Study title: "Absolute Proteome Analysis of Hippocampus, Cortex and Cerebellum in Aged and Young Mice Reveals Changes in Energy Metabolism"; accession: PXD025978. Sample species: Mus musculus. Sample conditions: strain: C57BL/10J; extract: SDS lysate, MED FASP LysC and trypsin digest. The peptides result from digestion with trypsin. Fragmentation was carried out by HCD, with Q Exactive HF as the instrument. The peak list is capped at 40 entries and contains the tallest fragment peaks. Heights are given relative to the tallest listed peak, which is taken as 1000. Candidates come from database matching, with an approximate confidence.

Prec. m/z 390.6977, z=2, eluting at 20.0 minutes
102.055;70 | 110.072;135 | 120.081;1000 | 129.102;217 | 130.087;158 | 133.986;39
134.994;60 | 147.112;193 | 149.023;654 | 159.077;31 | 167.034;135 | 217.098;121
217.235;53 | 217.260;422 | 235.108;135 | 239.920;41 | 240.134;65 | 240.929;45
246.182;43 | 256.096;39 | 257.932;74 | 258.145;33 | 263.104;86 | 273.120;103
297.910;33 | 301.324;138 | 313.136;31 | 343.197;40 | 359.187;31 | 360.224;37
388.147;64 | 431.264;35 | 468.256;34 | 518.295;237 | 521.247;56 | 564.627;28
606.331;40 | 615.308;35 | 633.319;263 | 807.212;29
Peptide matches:
1. FDSANVK: 98%
PTMs: none | Chemical formula: C34H53N9O12 | Cleavages seen: 6 of 6 | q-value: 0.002 | From protein: ATP synthase F(1) complex subunit delta, mitochondrial (Atp5f1d, Q9D3D9) | Species: Mus musculus | Peptide ends: one end was not made by the enzyme | Residues the ladder does not order: none
Assignments: 120.081 imm F; 129.102 y1-H2O; 130.087 y1-NH3; 147.112 y1; 159.077 SA internal; 235.108 a2; 246.182 y2; 263.104 b2; 273.120 SAN internal; 343.197 y3-NH3; 360.224 y3; 388.147 DSAN internal; 431.264 y4; 518.295 y5; 615.308 y6-H2O; 633.319 y6